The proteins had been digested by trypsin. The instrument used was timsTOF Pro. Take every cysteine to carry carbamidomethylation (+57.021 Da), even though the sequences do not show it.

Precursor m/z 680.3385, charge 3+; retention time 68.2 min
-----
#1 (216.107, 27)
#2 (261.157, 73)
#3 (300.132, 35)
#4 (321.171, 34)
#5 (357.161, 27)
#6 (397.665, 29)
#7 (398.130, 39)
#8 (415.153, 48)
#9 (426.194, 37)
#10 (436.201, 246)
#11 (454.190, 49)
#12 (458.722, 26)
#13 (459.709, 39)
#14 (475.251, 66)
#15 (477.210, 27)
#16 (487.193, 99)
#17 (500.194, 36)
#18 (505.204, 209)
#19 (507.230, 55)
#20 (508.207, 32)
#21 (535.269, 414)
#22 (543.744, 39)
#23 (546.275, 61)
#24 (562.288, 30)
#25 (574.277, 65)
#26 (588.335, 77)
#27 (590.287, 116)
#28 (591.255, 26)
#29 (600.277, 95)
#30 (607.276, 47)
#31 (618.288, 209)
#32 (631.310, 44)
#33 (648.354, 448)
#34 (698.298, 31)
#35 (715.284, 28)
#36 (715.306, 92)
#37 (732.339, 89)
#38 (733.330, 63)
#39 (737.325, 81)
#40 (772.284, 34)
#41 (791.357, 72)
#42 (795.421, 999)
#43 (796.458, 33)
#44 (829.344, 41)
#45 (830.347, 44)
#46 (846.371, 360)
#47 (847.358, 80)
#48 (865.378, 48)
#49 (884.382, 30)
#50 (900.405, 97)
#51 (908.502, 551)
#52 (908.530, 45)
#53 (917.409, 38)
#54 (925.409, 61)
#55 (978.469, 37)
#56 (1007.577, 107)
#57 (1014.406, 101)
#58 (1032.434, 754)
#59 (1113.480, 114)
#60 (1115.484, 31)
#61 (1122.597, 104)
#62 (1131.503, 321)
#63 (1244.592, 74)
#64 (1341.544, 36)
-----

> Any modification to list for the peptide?
No modification to report.

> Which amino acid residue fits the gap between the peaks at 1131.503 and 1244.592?
The observed gap, 113.089, agrees with the residue mass of leucine or isoleucine (L/I), 113.084.

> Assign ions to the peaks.
mz,ion
436.20,y4
535.27,y5 +V
648.35,y6 +L
795.42,y7 +F
908.50,y8 +I
1007.58,y9 +V
1122.60,y10 +D
505.20,b4
618.29,b5 +I
846.37,b7 +NN
917.41,b8 +A
1032.43,b9 +D
1131.50,b10 +V
1244.59,b11 +I
487.19,b4-H2O
600.28,b5-H2O
715.31,b6-NH3
829.34,b7-NH3
508.21,b9-NH3^2
477.21,a4
261.16,int. IF
415.15,int. NNAD
475.25,int. DVIF

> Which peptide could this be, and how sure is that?
KDCTINNADVIFLVDSSK (confidence 99%)

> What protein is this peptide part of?
VWFA domain-containing protein (A0A8C9XHF1, Sander lucioperca), residues 985 to 1002.

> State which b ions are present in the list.
b4, b5, b7, b8, b9, b10 and b11.